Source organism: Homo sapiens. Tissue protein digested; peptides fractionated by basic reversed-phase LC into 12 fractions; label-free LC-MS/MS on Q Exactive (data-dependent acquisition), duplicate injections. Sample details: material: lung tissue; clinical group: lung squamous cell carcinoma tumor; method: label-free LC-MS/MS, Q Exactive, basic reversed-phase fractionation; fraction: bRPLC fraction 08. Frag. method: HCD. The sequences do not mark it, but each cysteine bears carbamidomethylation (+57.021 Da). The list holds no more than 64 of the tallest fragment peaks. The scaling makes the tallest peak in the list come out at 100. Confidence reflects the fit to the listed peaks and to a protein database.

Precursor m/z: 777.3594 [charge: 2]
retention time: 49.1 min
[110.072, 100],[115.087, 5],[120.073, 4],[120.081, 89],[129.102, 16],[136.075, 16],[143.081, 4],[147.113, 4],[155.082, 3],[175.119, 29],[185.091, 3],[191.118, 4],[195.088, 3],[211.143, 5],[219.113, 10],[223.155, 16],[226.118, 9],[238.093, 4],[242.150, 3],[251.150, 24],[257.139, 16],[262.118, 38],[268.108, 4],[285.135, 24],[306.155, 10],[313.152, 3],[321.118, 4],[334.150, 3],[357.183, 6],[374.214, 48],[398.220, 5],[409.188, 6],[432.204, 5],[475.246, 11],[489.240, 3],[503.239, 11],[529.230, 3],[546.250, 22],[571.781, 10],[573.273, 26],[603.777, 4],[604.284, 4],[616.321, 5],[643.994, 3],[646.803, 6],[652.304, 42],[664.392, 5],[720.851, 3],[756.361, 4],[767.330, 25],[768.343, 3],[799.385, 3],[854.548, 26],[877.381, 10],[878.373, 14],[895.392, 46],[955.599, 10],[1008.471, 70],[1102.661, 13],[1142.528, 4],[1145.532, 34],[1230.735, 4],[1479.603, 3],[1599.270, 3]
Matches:
#1 (carb)-AFFHLQDYDQAR, 0.99
Modified residues: carbamylation on the N-terminus
Molecular formula: C70H96N20O21
Theoretical neutral mass: 1552.7059 Da
Explained intensity: 76%
Cleavages seen: 9 of 11
Organism: Homo sapiens
Observed mass: 1552.704 Da
Residues the ladder does not order: A1-F2, Q10-A11
Assignments: 175.119 y1, 374.214 y3, 489.240 y4, 652.304 y5, 767.330 y6, 895.392 y7, 1008.471 y8, 1145.532 y9, 573.273 y9++, 646.803 y10++, 262.118 b2, 409.188 b3, 546.250 b4, 357.183 y3-NH3, 877.381 y7-H2O, 878.373 y7-NH3, 223.155 int. HL-CO, 242.150 int. LQ, 251.150 int. HL, 257.139 int. FH-CO, 285.135 int. FH, 398.220 int. FHL, 432.204 int. FFH, 110.072 Imm-H, 120.081 Imm-F, 136.075 Imm-Y